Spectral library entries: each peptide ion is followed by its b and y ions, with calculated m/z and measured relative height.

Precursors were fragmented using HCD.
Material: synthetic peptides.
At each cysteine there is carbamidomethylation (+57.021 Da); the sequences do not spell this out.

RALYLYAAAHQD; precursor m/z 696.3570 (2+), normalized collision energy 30
262.103:27(y2+)  399.162:50(y3+)
426.242:15(b7++)  461.761:15(b8++)
470.199:12(y4+)  541.237:8(y5+)
565.809:54(b10++)  612.274:8(y6+)
617.377:8(b5+)  629.838:69(b11++)
775.337:4(y7+)  780.440:8(b6+)
851.477:15(b7+)  922.515:27(b8+)
993.552:100(b9+)  1130.611:31(b10+)

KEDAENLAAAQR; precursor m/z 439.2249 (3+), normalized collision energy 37
175.119:27(y1+)  258.145:5(b2+)
303.178:12(y2+)  373.172:6(b3+)
374.215:35(y3+)  444.209:17(b4+)
445.252:100(y4+)  516.289:69(y5+)
573.251:19(b5+)  629.373:4(y6+)
687.294:31(b6+)  800.378:7(b7+)

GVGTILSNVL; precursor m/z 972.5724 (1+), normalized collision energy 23
315.166:3(b4+)  428.250:8(b5+)
432.245:1(y4+)  541.334:20(b6+)
545.329:18(y5+)  628.366:16(b7+)
658.413:7(y6+)  742.409:17(b8+)
816.483:7(y8+)  841.478:100(b9+)

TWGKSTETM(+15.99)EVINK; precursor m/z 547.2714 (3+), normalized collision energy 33
147.113:61(y1+)  261.156:100(y2+)
288.134:93(b2+)  331.169:4(b6++)
374.240:67(y3+)  375.197:7(y6++)
425.721:8(y7++)  473.308:32(y4+)
519.732:6(b9++)  560.283:12(b5+)
584.253:7(b10++)  602.351:58(y5+)
633.787:6(b11++)  648.329:8(y11++)
676.840:80(y12++)  749.386:31(y6+)
769.880:24(y13++)  790.373:18(b7+)
850.434:27(y7+)  891.421:8(b8+)
1080.524:14(y9+)  1167.556:38(y10+)

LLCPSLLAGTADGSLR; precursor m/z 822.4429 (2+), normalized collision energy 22
175.119:2(y1+)  227.175:9(b2+)
288.203:1(y2+)  387.206:62(b3+)
432.257:6(y4+)  547.283:4(y5+)
571.291:5(b5+)  618.321:5(y6+)
629.344:19(y13++)  684.375:12(b6+)
709.359:100(y14++)  719.368:6(y7+)
765.901:2(y15++)  776.390:32(y8+)
797.459:13(b7+)  847.427:34(y9+)
868.496:11(b8+)  925.518:2(b9+)
960.511:23(y10+)  1026.565:2(b10+)
1073.595:5(y11+)  1160.627:2(y12+)
1212.629:1(b12+)  1257.680:67(y13+)
1417.710:6(y14+)

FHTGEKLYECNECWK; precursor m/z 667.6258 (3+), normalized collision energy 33
147.113:12(y1+)  285.135:100(b2+)
333.192:14(y2+)  386.182:9(b3+)
407.216:1(b7++)  448.673:1(y6++)
493.223:15(y3+)  553.269:3(b9++)
572.246:5(b5+)  622.265:8(y4+)
690.306:2(b11++)  700.341:4(b6+)
715.316:6(y10++)  736.308:10(y5+)
754.827:2(b12++)  808.348:8(y12++)
813.425:2(b7+)  858.871:19(y13++)
896.339:23(y6+)  927.401:1(y14++)
927.882:1(b14++)  976.489:1(b8+)
1025.381:22(y7+)  1105.531:1(b9+)
1188.445:26(y8+)  1301.529:9(y9+)
1429.624:1(y10+)

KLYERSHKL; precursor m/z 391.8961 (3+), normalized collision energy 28
132.102:17(y1+)  242.186:3(b2+)
260.197:20(y2+)  320.698:3(y5++)
385.219:3(y6++)  397.256:2(y3+)
457.746:99(b7++)  466.751:77(y7++)
484.288:2(y4+)  521.793:19(b8++)
523.293:100(y8++)  640.389:3(y5+)
769.432:9(y6+)  914.484:14(b7+)
932.495:18(y7+)

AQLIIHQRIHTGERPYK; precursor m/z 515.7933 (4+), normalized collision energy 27
147.113:1(y1+)  200.103:24(b2+)
313.187:5(b3+)  462.253:1(y11+++)
507.939:9(y12+++)  545.634:15(y13+++)
583.329:29(y14+++)  584.332:3(b15+++)
621.023:100(y15+++)  628.847:1(y10++)
663.710:2(y16+++)  692.876:4(y11++)
761.405:8(y12++)  817.947:5(y13++)
850.442:1(y7+)

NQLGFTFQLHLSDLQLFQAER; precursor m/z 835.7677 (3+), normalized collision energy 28
175.119:9(y1+)  243.109:82(b2+)
356.193:29(b3+)  375.199:3(y3+)
413.214:6(b4+)  503.257:7(y4+)
560.283:1(b5+)  650.326:11(y5+)
728.881:7(y12++)  763.410:13(y6+)
785.423:4(y13++)  849.452:5(y14++)
891.468:8(y7+)  922.986:11(y15++)
973.510:24(y16++)  1004.552:7(y8+)
1047.044:21(y17++)  1075.555:100(y18++)
1119.579:5(y9+)  1132.097:77(y19++)
1206.611:15(y10+)  1319.695:9(y11+)
1456.754:8(y12+)

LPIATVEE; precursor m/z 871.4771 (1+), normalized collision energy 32
211.144:100(b2+)  277.103:30(y2+)
324.228:36(b3+)  395.265:87(b4+)
496.313:54(b5+)  595.381:36(b6+)
758.393:30(y7+)

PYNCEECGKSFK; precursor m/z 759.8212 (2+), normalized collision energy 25
147.113:15(y1+)  261.123:40(b2+)
294.181:20(y2+)  375.166:35(b3+)
381.213:49(y3+)  509.308:5(y4+)
535.197:12(b4+)  566.330:14(y5+)
569.718:1(b9++)  572.742:7(y9++)
613.234:10(b10++)  629.763:100(y10++)
664.240:18(b5+)  686.768:17(b11++)
711.295:80(y11++)  726.360:27(y6+)
793.282:20(b6+)  855.403:29(y7+)
953.313:8(b7+)  984.445:25(y8+)
1010.334:6(b8+)  1138.429:29(b9+)
1144.476:42(y9+)  1225.461:11(b10+)
1258.519:85(y10+)  1372.530:12(b11+)
1421.582:17(y11+)

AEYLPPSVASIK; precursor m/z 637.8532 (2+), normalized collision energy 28
201.087:18(b2+)  364.150:52(b3+)
399.740:26(y8++)  477.234:5(b4+)
604.366:1(y6+)  701.419:6(y7+)
798.472:100(y8+)  911.556:7(y9+)
1074.619:6(y10+)